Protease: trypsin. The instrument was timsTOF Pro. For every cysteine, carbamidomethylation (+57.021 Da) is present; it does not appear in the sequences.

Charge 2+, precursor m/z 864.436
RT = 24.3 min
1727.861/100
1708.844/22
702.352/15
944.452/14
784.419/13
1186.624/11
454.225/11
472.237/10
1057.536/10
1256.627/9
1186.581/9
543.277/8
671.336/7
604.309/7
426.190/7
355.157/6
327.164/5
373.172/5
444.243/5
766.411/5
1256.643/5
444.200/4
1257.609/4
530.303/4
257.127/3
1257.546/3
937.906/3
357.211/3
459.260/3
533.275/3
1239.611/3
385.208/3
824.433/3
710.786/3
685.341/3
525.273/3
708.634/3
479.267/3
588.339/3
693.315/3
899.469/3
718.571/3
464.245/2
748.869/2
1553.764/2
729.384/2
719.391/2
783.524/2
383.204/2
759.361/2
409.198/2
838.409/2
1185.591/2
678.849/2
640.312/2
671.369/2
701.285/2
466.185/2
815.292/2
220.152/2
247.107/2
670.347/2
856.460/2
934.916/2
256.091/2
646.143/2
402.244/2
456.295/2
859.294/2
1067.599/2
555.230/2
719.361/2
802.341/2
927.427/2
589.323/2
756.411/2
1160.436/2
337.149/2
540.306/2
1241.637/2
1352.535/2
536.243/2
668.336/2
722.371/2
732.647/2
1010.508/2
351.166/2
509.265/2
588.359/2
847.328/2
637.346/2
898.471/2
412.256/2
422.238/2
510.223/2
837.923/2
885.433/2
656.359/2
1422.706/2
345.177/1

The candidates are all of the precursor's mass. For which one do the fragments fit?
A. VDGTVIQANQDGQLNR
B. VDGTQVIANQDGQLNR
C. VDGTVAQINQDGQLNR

Answer: C (VDGTVAQINQDGQLNR). Tally of matched b and y ions: 10 for A, 8 for B and 14 for C.

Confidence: 99%
Interpreted peaks:
402.244,y3
530.303,y4
702.352,y6
944.452,y8
1057.536,y9
1185.591,y10
1256.627,y11
373.172,b4
472.237,b5
543.277,b6
671.336,b7
784.419,b8
898.471,b9
1553.764,b15
927.427,y8-NH3
1239.611,y11-NH3
748.869,y14-NH3^2
355.157,b4-H2O
454.225,b5-H2O
525.273,b6-H2O
766.411,b8-H2O
345.177,a4
444.243,a5
1727.861,prec
412.256,int VAQI